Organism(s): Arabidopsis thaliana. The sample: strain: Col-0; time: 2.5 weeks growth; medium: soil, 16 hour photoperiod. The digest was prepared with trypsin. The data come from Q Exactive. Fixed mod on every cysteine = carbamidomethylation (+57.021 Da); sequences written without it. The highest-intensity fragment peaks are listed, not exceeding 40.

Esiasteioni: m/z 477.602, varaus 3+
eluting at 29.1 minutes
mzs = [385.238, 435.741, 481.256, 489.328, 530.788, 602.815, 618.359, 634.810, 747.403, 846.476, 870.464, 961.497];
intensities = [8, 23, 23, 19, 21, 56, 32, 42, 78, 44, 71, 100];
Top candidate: LIGSVDVEESVKR
Probability correct: 99%
Could also be: none close
Modified residues: none; Formula: C61H107N17O22; Intensity explained: 69%; Bonds covered: 6 of 12; Precursor neutral mass: 1429.784 Da; Order taken from the database: G3-S4, E9-R13
Interpreted peaks:
y(5) 618.359
y(6) 747.403
y(7) 846.476
y(8) 961.497
y(8)(2+) 481.256
y(9)(2+) 530.788
y(11)(2+) 602.815